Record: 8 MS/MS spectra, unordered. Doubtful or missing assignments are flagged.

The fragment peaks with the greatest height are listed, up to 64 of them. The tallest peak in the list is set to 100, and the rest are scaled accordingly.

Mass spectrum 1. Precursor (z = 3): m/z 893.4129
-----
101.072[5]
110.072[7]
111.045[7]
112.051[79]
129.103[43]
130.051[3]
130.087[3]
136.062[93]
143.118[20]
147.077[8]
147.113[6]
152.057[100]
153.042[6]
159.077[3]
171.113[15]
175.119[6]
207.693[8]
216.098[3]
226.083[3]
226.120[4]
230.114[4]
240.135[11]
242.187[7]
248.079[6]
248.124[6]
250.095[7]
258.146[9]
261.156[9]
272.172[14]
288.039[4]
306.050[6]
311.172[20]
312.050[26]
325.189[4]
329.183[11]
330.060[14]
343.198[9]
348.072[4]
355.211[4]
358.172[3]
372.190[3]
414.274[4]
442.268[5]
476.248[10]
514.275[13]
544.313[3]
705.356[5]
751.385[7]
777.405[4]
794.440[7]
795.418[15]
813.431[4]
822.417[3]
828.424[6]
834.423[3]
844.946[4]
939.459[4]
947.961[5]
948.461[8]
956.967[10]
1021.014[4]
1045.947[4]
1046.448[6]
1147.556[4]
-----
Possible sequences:
  AVSALKPTRPSSSAS[Phospho]AS[Phospho]SQTQSQNK 10%
  AVSALKPTRPSSSASAS[Phospho]S[Phospho]QTQSQNK 10%
  AVSALKPTRPSSS[Phospho]ASAS[Phospho]SQTQSQNK 10%
  AVSALKPTRPSSSAS[Phospho]ASS[Phospho]QTQSQNK 10%
  something else 60%
Annotation under the best match:
| m/z | ion |
|---|---|
| 147.113 | y1 +K |
| 261.156 | y2 +N |
| 476.248 | y4 +SQ |
| 705.356 | y6 +TQ |
| 171.113 | b2 +AV |
| 258.146 | b3 +S |
| 329.183 | b4 +A |
| 442.268 | b5 +L |
| 129.103 | y1-H2O |
| 130.087 | y1-NH3 |
| 372.190 | y3-NH3 |
| 230.114 | y4-NH3 2+ |
| 240.135 | b3-H2O |
| 311.172 | b4-H2O |
| 143.118 | a2 |
| 414.274 | a5 |
| 101.072 | imm(Q) |

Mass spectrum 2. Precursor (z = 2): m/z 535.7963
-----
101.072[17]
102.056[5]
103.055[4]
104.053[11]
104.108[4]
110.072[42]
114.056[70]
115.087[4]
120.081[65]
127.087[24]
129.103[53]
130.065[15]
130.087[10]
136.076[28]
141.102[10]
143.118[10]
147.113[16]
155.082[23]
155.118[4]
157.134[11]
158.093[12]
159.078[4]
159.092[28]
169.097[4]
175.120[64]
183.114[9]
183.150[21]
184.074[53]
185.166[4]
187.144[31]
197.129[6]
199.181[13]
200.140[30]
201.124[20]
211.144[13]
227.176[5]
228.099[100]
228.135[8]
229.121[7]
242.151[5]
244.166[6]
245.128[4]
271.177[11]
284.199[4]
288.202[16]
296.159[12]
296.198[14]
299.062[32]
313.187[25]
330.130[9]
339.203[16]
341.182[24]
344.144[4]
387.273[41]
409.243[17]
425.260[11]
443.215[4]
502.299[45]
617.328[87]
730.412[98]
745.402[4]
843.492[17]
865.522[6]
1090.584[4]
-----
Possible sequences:
  [Acetyl]-ANLIDDVIR 99%
Mods: acetylation on the N-terminus
Annotation:
| m/z | ion |
|---|---|
| 175.120 | y1 +R |
| 288.202 | y2 +I |
| 387.273 | y3 +V |
| 502.299 | y4 +D |
| 617.328 | y5 +D |
| 730.412 | y6 +I |
| 843.492 | y7 +L |
| 114.056 | b1 +[Acetyl]-A |
| 228.099 | b2 +N |
| 341.182 | b3 +L |
| 158.093 | y1-NH3 |
| 271.177 | y2-NH3 |
| 313.187 | a3 |
| 199.181 | int. LI-CO |
| 200.140 | int. NL-CO |
| 201.124 | int. ID-CO |
| 227.176 | int. LI |
| 228.135 | int. NL |
| 229.121 | int. ID |
| 330.130 | int. DDV |
| 344.144 | int. IDD |
| 443.215 | int. IDDV |

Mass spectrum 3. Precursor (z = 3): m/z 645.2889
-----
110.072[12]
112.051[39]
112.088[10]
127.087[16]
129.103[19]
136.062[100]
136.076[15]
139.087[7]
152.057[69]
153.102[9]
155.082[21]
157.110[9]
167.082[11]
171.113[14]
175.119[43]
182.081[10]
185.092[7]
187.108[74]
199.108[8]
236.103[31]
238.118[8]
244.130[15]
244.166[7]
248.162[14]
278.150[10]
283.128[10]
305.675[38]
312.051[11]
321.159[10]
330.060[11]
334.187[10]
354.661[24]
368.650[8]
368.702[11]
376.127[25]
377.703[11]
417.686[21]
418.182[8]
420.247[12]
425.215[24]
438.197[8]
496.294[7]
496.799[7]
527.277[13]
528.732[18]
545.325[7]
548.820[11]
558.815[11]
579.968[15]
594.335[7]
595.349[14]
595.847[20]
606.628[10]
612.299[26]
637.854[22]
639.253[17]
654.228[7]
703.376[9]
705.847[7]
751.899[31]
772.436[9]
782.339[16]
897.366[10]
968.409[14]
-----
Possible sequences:
  S[Phospho]PS[Phospho]PMSAPQYTRPAKR 90%
Mods: phosphorylation on S1 and phosphorylation on S3
Annotation:
| m/z | ion |
|---|---|
| 175.119 | y1 +R |
| 558.815 | y9 2+ |
| 594.335 | y10 2+ +A |
| 637.854 | y11 2+ +S |
| 703.376 | y12 2+ +M |
| 751.899 | y13 2+ +P |
| 157.110 | y1-H2O |
| 167.082 | b2-H3PO4 |
| 112.088 | imm(R-NH3) |
| 136.076 | imm(Y) |

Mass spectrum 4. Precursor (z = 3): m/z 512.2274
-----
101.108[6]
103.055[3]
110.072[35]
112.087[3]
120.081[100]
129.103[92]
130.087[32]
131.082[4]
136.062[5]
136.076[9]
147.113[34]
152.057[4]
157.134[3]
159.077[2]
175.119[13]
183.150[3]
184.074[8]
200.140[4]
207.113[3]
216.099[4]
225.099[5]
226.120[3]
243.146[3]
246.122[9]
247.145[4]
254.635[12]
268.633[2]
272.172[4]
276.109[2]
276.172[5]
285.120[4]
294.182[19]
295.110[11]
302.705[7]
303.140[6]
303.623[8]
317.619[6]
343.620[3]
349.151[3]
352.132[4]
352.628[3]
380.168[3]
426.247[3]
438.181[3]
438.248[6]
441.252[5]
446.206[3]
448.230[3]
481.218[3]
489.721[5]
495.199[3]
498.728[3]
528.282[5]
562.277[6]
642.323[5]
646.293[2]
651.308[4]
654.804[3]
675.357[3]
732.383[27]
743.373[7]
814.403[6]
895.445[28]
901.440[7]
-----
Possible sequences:
  KNSS[Phospho]HSATNSFFK 50%
  KNS[Phospho]SHSATNSFFK 45%
Annotation under the best match:
| m/z | ion |
|---|---|
| 147.113 | y1 +K |
| 294.182 | y2 +F |
| 441.252 | y3 +F |
| 528.282 | y4 +S |
| 642.323 | y5 +N |
| 743.373 | y6 +T |
| 814.403 | y7 +A |
| 901.440 | y8 +S |
| 243.146 | b2 +KN |
| 317.619 | b5 2+ +SS[Phospho]H |
| 129.103 | y1-H2O |
| 130.087 | y1-NH3 |
| 276.172 | y2-H2O |
| 654.804 | y12-H3PO4 2+ |
| 226.120 | b2-NH3 |
| 268.633 | b5-H3PO4 2+ |
| 352.132 | b6-H2O 2+ |
| 352.628 | b6-NH3 2+ |
| 438.181 | b8-H2O 2+ |
| 495.199 | b9-H2O 2+ |
| 498.728 | b10-H3PO4 2+ |
| 101.108 | a1 |
| 131.082 | int. SA-CO |
| 159.077 | int. SA |
| 216.099 | int. TN |
| 225.099 | int. HS |
| 349.151 | int. NSF |
| 110.072 | imm(H) |
| 120.081 | imm(F) |

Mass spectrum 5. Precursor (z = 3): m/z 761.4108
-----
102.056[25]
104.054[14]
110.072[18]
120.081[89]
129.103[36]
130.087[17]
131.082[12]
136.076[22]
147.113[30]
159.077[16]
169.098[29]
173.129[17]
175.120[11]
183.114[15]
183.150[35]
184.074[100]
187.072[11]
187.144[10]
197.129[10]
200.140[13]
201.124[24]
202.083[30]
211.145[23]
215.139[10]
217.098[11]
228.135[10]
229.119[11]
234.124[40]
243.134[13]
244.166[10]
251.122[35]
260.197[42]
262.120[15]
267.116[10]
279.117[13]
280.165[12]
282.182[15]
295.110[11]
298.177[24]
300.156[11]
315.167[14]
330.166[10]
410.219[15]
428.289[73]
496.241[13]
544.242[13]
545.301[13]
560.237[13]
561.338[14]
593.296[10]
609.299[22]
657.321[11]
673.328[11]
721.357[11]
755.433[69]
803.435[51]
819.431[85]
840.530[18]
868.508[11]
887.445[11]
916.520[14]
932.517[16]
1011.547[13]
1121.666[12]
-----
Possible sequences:
  MFTEVLTTISNIIPLSM[Oxidation]DLK 90%
Mods: oxidation on M17
Annotation:
| m/z | ion |
|---|---|
| 147.113 | y1 +K |
| 260.197 | y2 +L |
| 609.299 | y5 +SM[Oxidation]D |
| 819.431 | y7 +PL |
| 410.219 | y7 2+ |
| 932.517 | y8 +I |
| 279.117 | b2 +MF |
| 721.357 | b6 |
| 129.103 | y1-H2O |
| 130.087 | y1-NH3 |
| 755.433 | y7-CH4SO |
| 251.122 | a2 |
| 280.165 | int. PLS-H2O |
| 298.177 | int. PLS |
| 315.167 | int. ISN |
| 330.166 | int. TEV |
| 560.237 | int. PLSM[Oxidation]D |
| 673.328 | int. PLSM[Oxidation]DL |
| 102.056 | imm(E) |
| 104.054 | imm(M) |
| 120.081 | imm(F) |

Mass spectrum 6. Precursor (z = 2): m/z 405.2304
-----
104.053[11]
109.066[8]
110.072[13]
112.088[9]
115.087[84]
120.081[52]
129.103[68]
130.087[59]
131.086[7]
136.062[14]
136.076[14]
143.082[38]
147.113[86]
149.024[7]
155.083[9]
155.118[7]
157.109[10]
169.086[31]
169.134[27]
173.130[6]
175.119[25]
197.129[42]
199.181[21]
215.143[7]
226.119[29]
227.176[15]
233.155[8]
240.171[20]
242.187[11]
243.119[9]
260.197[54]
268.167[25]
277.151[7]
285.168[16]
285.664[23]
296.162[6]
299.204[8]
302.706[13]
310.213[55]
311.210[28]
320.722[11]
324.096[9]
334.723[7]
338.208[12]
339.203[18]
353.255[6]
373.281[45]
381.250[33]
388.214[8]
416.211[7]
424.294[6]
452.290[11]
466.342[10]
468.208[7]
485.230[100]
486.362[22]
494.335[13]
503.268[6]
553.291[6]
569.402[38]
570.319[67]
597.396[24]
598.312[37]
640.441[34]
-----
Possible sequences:
  AAT[Phospho]ILLK 99%
Mods: phosphorylation on T3
Annotation:
| m/z | ion |
|---|---|
| 147.113 | y1 +K |
| 260.197 | y2 +L |
| 373.281 | y3 +L |
| 486.362 | y4 +I |
| 143.082 | b2 +AA |
| 324.096 | b3 +T[Phospho] |
| 129.103 | y1-H2O |
| 130.087 | y1-NH3 |
| 242.187 | y2-H2O |
| 569.402 | y5-H3PO4 |
| 640.441 | y6-H3PO4 |
| 320.722 | y6-H3PO4 2+ |
| 226.119 | b3-H3PO4 |
| 339.203 | b4-H3PO4 |
| 452.290 | b5-H3PO4 |
| 115.087 | a2 |

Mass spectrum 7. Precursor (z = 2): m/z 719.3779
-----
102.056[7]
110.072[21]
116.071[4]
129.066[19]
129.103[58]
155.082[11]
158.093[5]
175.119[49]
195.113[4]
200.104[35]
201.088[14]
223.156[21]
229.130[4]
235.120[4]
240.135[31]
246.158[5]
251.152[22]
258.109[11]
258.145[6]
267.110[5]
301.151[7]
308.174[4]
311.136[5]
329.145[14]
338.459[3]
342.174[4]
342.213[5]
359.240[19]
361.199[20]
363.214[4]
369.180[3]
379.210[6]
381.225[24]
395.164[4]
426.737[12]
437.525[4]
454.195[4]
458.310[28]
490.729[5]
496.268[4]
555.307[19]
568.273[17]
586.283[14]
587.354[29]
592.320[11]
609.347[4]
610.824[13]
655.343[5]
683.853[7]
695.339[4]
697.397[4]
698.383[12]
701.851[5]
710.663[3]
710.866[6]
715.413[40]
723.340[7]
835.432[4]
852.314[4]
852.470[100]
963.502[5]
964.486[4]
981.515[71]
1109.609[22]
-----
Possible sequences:
  AGAEKEHQEVLAR 99%
Mods: none
Annotation:
| m/z | ion |
|---|---|
| 175.119 | y1 +R |
| 246.158 | y2 +A |
| 359.240 | y3 +L |
| 458.310 | y4 +V |
| 587.354 | y5 +E |
| 715.413 | y6 +Q |
| 852.470 | y7 +H |
| 426.737 | y7 2+ |
| 981.515 | y8 +E |
| 1109.609 | y9 +K |
| 555.307 | y9 2+ |
| 655.343 | y11 2+ +AE |
| 683.853 | y12 2+ +G |
| 129.066 | b2 +AG |
| 200.104 | b3 +A |
| 329.145 | b4 +E |
| 586.283 | b6 +KE |
| 723.340 | b7 +H |
| 490.729 | b9 2+ +QE |
| 158.093 | y1-NH3 |
| 229.130 | y2-NH3 |
| 342.213 | y3-NH3 |
| 697.397 | y6-H2O |
| 698.383 | y6-NH3 |
| 835.432 | y7-NH3 |
| 963.502 | y8-H2O |
| 964.486 | y8-NH3 |
| 610.824 | y10-H2O 2+ |
| 311.136 | b4-H2O |
| 568.273 | b6-H2O |
| 301.151 | a4 |
| 710.866 | p-NH3 2+ |
| 201.088 | int. AE |
| 240.135 | int. EK-H2O |
| 258.109 | int. QE |
| 258.145 | int. EK |
| 267.110 | int. EH |
| 102.056 | imm(E) |
| 110.072 | imm(H) |

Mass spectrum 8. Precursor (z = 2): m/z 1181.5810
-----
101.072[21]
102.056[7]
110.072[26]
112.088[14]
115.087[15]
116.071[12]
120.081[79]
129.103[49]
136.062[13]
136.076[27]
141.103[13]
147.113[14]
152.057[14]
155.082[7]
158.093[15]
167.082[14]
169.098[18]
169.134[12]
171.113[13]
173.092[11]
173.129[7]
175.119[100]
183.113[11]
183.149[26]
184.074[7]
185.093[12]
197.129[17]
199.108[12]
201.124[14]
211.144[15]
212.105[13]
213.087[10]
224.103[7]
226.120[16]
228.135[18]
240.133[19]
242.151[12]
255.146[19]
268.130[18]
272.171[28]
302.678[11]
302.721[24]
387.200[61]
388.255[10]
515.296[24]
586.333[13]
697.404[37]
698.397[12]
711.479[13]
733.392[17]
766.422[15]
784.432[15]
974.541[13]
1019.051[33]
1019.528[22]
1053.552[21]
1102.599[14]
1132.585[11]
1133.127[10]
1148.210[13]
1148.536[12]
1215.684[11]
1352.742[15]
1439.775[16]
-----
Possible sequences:
  ASS[Phospho]PTSLQASHLQQLFAKPDR 85%
  AS[Phospho]SPTSLQASHLQQLFAKPDR 10%
Mods: phosphorylation on S3
Annotation under the best match:
| m/z | ion |
|---|---|
| 175.119 | y1 +R |
| 387.200 | y3 +PD |
| 515.296 | y4 +K |
| 586.333 | y5 +A |
| 733.392 | y6 +F |
| 974.541 | y8 +QL |
| 1102.599 | y9 +Q |
| 1215.684 | y10 +L |
| 1352.742 | y11 +H |
| 1439.775 | y12 +S |
| 1019.051 | y18 2+ |
| 158.093 | y1-NH3 |
| 1053.552 | y19-H3PO4 2+ |
| 1132.585 | p-H3PO4 2+ |
| 101.072 | imm(Q) |
| 110.072 | imm(H) |
| 112.088 | imm(R-NH3) |
| 120.081 | imm(F) |

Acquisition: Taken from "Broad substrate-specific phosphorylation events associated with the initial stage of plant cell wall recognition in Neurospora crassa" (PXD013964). organism=Neurospora crassa. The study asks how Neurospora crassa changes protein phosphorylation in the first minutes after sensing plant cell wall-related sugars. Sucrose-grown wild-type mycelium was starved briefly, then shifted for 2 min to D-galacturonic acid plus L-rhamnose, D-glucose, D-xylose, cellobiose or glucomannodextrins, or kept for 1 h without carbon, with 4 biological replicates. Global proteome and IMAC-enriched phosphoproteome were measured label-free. Mycelia lysed, reduced, alkylated, trypsin digested, C18 desalted; 200 µg peptides enriched for phosphopeptides by Fe3+-NTA IMAC; label-free LC-MS/MS on Q Exactive (HF) for global and phospho-proteome. Protein cleavage by trypsin.